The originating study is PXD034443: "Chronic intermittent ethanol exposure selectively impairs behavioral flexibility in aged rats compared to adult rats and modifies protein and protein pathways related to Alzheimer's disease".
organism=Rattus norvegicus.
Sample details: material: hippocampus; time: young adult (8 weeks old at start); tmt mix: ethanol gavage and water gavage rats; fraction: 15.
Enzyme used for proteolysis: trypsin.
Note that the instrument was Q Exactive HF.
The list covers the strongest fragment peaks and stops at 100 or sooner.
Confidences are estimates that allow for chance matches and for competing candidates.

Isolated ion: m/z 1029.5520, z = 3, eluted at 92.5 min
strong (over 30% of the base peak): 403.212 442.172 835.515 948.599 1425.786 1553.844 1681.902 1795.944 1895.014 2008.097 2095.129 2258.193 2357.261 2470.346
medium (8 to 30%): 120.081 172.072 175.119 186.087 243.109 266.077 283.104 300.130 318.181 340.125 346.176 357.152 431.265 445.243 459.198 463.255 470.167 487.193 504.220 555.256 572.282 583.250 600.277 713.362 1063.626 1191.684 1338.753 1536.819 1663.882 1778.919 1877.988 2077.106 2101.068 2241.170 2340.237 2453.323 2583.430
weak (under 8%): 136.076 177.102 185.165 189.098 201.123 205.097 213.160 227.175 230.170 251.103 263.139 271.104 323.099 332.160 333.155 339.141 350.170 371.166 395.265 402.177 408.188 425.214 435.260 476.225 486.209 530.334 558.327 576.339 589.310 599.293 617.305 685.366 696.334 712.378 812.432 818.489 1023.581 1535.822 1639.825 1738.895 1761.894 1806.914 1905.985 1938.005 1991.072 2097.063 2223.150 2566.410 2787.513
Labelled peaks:
y1 175.119
y3 403.212
y4 835.515
y5 948.599
y6 1063.626
y7 1191.684
y8 1338.753
y9 1425.786
y10 1553.844
y11 1681.902
y12 1795.944
y13 1895.014
y14 2008.097
y15 2095.129
y16 2258.193
y17 2357.261
y18 2470.346
y19 2583.430
y21 2787.513
b2 172.072
b3 300.130
b4 357.152
b5 504.220
b6 617.305
y4-NH3 818.489
y10-H2O 1535.822
y10-NH3 1536.819
y11-H2O 1663.882
y12-NH3 1778.919
y14-NH3 1991.072
y15-H2O 2077.106
y16-NH3 2241.170
y17-NH3 2340.237
y18-NH3 2453.323
y19-NH3 2566.410
b3-NH3 283.104
b4-H2O 339.141
b4-NH3 340.125
b5-H2O 486.209
b5-NH3 487.193
b6-H2O 599.293
b6-NH3 600.277
b7-H2O 712.378
b7-NH3 713.362
b8-NH3 812.432
a5 476.225
a6 589.310
internal GF-CO 177.102
internal LV-CO 185.165
internal GQ 186.087
internal SL 201.123
internal GF 205.097
internal LV 213.160
internal IL 227.175
internal NQ 243.109
internal YS 251.103
internal VY 263.139
internal GFI 318.181
internal VYS-H2O 332.160
internal QGF 333.155
internal VYS 350.170
internal NQQ 371.166
internal GFIL 431.265
internal LVYS 463.255
F immonium 120.081
Y immonium 136.076
First choice: NGQGFILVYSLVNQQSFQDIK[+304.2071]PMR (confidence 99%)
Mods: a TMTpro tag on K21 | Monoisotopic mass: 3085.6344 Da | Matched intensity: 82% | Backbone bonds with an ion: 21 of 23 | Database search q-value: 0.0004 | Observed mass: 3085.634 Da | Stretches of unproven order: N1-G2, P22-M23